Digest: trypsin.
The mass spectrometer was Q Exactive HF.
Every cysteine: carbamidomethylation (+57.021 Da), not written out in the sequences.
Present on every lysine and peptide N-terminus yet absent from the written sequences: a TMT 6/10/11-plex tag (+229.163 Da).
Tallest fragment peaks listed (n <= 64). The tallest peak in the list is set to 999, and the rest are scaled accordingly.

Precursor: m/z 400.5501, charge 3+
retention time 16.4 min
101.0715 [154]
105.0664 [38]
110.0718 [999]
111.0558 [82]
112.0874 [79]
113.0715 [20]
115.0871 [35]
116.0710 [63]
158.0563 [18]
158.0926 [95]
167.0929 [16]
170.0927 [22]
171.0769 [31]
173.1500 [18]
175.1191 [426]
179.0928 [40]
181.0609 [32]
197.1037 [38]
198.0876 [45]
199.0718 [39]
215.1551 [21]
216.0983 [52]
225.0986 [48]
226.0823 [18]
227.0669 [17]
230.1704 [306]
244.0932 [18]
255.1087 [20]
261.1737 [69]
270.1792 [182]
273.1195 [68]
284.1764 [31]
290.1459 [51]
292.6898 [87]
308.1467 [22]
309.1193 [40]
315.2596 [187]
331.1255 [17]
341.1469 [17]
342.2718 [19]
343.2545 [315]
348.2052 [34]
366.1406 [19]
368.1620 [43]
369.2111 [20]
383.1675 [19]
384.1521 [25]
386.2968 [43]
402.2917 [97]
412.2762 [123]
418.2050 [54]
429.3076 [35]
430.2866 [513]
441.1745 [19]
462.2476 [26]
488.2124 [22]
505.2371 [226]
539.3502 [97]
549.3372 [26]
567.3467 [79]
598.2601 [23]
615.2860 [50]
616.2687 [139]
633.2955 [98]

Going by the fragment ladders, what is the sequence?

The precursor has m/z 400.5501 and charge 3+, which gives a neutral mass of 1198.628 Da.

y series, reading in from the C-terminus, initial value water plus a proton (19.018):
y1 175.1191: +156.1013 = R
y2 290.1459: +115.0268 = D
y3 418.2050: +128.0591 = Q
y4 505.2371: +87.0321 = S
y5 633.2955: +128.0584 = Q
Gap between the last y ion and the whole peptide (MH+): 566.34 = a gap that this step does not resolve

b series, N-terminal end first, starting from the mass of a proton (1.007):
b1 343.2545: +342.2472 = L/I with the terminal +229.16
b2 430.2866: +87.0321 = S
b3 567.3467: +137.0601 = H

The peptide ISHQSQDR is the match, with a theoretical mass of 1198.626 Da. The masses do not tell L from I, so that choice is not read from the ladders.

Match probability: 0.99
Explained peaks:
175.1191 y1
290.1459 y2
418.2050 y3
505.2371 y4
633.2955 y5
343.2545 b1
430.2866 b2
567.3467 b3
284.1764 b3²⁺
348.2052 b4²⁺
158.0926 y1-NH3
273.1195 y2-NH3
488.2124 y4-NH3
615.2860 y5-H2O
616.2687 y5-NH3
308.1467 y5-H2O²⁺
412.2762 b2-H2O
549.3372 b3-H2O
315.2596 a1
402.2917 a2
539.3502 a3
197.1037 SH-CO internal
198.0876 QS-H2O internal
216.0983 QS internal
225.0986 SH internal
244.0932 QD internal
331.1255 SQD internal
101.0715 imm(Q)
110.0718 imm(H)
112.0874 imm(R-NH3)
230.1704 intact tag